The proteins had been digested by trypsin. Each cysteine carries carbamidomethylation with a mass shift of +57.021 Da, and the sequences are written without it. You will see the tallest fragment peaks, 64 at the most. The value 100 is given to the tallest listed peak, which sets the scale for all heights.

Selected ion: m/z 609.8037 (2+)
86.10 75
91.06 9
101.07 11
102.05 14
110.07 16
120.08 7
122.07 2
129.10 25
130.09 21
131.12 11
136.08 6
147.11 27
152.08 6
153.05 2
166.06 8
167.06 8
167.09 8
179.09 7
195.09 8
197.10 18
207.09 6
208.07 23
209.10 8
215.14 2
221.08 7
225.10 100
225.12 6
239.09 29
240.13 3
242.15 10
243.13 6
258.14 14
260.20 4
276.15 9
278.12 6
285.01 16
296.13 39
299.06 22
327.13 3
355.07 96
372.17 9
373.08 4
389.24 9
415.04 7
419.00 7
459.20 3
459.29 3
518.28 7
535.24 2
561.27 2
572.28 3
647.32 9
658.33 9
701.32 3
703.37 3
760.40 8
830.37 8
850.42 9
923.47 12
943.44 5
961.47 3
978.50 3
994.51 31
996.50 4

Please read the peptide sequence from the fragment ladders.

At charge 2+, a precursor m/z of 609.8037 gives a neutral mass of 1217.593 Da.

y series, read from the C-terminus, starting from water plus a proton (19.018):
y1 147.11: +128.09 = K
y2 276.15: +129.04 = E
y3 389.24: +113.09 = L/I
y4 518.28: +129.04 = E
y5 647.32: +129.04 = E
y6 760.40: +113.08 = L/I
y7 923.47: +163.07 = Y
y8 994.51: +71.04 = A
Taking the last y ion from MH+ leaves 224.09 = a gap that fits H + S (order open)

Reading the b ions from the N-terminus, with a proton (1.007) as the start:
b2 225.10: +224.09 = a gap that fits H + S (order open)
b3 296.13: +71.03 = A
b4 459.20: +163.07 = Y
b5 572.28: +113.08 = L/I
b6 701.32: +129.04 = E
b7 830.37: +129.05 = E
b8 943.44: +113.07 = L/I
Between the last b ion and the whole peptide (MH+ - H2O): 257.15 = a gap that fits E + K, or R + T (order open)

These singly charged ions give only part of the sequence: (224.09 Da)AYLEELEK. L = Leu or Ile.

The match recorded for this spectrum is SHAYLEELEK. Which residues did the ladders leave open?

Gap 224.09 -> SH (224.091)
The peptide's calculated mass is 1217.593 Da.

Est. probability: 0.99
Fragment annotation:
mz,ion
86.10,immonium L/I
102.05,immonium E
110.07,immonium H
129.10,y1-H2O
130.09,y1-NH3
136.08,immonium Y
147.11,y1
197.10,a2
207.09,b2-H2O
209.10,int(HA)
215.14,int(LE-CO)
225.10,b2
225.12,int(LE-H2O)
243.13,int(LE)
258.14,y2-H2O
276.15,y2
278.12,b3-H2O
296.13,b3
372.17,int(LEE)
389.24,y3
459.20,b4
518.28,y4
535.24,int(YLEE)
572.28,b5
647.32,y5
701.32,b6
760.40,y6
830.37,b7
923.47,y7
943.44,b8
994.51,y8